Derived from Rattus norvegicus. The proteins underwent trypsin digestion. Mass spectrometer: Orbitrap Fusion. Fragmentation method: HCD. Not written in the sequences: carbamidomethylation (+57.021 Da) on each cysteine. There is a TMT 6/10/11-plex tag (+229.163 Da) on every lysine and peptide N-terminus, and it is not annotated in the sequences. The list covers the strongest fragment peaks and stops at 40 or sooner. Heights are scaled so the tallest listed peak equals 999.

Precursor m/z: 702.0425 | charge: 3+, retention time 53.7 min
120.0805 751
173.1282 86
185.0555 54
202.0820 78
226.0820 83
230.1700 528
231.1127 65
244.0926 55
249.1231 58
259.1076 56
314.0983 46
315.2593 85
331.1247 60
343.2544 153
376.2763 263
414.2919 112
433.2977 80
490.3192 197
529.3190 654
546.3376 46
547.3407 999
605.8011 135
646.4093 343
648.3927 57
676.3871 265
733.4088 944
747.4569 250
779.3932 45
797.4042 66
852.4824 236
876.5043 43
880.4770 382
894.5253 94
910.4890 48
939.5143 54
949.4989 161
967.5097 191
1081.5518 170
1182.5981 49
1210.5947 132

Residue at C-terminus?
Lysine, K.

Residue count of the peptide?
15 residues long.

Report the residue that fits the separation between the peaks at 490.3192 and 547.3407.
Gap 57.0215: glycine (G), residue mass 57.0215.

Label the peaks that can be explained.
mz,ion
376.2763,y1
490.3192,y2
547.3407,y3
646.4093,y4
747.4569,y5
894.5253,y6
343.2544,b1
414.2919,b2
529.3190,b3
676.3871,b4
733.4088,b5
880.4770,b6
967.5097,b7
1081.5518,b8
1210.5947,b9
779.3932,y12-H2O(2+)
949.4989,b7-H2O
315.2593,a1
648.3927,a4
852.4824,a6
939.5143,a7
1182.5981,a9
202.0820,int. SN
226.0820,int. NE-H2O
231.1127,int. FT-H2O
244.0926,int. NE
249.1231,int. FT
331.1247,int. SNE
120.0805,imm F
230.1700,cleaved tag

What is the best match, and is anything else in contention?
IADFGFSNEFTVGNK - 99%